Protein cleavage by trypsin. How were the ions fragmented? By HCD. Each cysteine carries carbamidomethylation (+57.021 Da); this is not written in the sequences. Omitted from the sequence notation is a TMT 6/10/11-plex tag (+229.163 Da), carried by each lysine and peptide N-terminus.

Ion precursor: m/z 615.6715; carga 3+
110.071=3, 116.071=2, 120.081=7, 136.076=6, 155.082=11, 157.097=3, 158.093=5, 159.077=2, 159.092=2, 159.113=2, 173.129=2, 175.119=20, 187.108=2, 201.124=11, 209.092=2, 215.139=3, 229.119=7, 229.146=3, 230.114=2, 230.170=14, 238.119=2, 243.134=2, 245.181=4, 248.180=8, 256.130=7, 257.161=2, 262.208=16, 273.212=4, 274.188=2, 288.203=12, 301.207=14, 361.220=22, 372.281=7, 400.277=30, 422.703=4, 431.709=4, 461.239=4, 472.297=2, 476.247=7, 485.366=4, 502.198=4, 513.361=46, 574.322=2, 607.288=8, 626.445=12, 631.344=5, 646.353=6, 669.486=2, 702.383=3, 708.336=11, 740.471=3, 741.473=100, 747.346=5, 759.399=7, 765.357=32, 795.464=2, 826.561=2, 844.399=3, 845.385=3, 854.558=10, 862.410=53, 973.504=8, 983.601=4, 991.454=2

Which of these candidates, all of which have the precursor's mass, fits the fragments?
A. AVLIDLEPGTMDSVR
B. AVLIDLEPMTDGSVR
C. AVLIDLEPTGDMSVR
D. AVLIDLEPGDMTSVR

Choice A (AVLIDLEPGTMDSVR).

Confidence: 99%
Fragment assignments: 741.473 is b5; 862.410 is y8; 513.361 is b3; 765.357 is y7; 400.277 is b2; 361.220 is y3; 175.119 is y1; 230.170 is cleaved tag; 301.207 is b1; 626.445 is b4; 155.082 is int PG; 708.336 is y6; 201.124 is int ID-CO; 854.558 is b6; 607.288 is y5; 476.247 is y4; 256.130 is int PGT; 372.281 is a2; 229.119 is int ID; 747.346 is y7-H2O; 158.093 is y1-NH3; 431.709 is y8²⁺; 273.212 is a1; 422.703 is y8-H2O²⁺; 502.198 is int PGTMD; 485.366 is a3; 983.601 is b7; 844.399 is y8-H2O; 845.385 is y8-NH3; 215.139 is int LE-CO; 257.161 is y2-NH3; 230.114 is y4-NH3²⁺; 991.454 is y9; 243.134 is int LE; 187.108 is int SV; 159.077 is int GT; 238.119 is int PGT-H2O; 274.188 is y2; 826.561 is a6; 159.113 is int SV-CO